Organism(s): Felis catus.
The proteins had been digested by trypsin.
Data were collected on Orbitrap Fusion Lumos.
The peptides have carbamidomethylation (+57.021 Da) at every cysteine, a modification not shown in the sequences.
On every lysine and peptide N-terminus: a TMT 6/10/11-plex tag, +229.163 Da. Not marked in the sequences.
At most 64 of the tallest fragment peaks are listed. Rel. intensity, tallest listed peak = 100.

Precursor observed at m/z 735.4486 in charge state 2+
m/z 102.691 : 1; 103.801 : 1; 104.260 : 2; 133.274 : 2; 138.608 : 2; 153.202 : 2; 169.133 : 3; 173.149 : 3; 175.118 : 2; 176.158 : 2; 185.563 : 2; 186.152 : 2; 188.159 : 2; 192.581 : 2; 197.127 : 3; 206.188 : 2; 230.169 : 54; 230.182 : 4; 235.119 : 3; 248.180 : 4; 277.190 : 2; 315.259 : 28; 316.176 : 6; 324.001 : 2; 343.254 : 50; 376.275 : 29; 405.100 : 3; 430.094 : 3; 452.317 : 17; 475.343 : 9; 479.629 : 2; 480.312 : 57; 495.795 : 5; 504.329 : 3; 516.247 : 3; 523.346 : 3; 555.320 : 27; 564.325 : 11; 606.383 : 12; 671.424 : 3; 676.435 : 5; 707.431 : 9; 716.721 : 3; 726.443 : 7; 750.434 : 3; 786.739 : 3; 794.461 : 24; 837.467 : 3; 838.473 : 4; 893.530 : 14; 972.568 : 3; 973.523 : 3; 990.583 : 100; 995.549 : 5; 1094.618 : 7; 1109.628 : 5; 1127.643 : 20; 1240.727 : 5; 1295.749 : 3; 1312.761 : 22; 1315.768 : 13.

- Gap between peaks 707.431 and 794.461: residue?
  The distance between the peaks is 87.030, which fits the residue mass of serine (S), 87.032.

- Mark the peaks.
  376.275 = y1+; 475.343 = y2+; 606.383 = y3+; 707.431 = y4+; 794.461 = y5+; 893.530 = y6+; 990.583 = y7+; 495.795 = y7++; 1127.643 = y8+; 564.325 = y8++; 343.254 = b1+; 480.312 = b2+; 676.435 = b4+; 995.549 = b7+; 1094.618 = b8+; 972.568 = y7-H2O+; 1109.628 = y8-H2O+; 555.320 = y8-H2O++; 315.259 = a1+; 452.317 = a2+; 726.443 = p-H2O++; 169.133 = PV-CO internal; 197.127 = PV internal; 235.119 = HP internal; 516.247 = PVSTM internal; 230.169 = intact tag

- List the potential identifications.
  1. IHPVSTMVK (99%)

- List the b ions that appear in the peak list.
  b1, b2, b4, b7 and b8.

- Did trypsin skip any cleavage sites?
  The peptide contains none.

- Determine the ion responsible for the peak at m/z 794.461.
  What appears at m/z 794.461 is y5+, namely the last 5 residues (STMVK), charge 1+.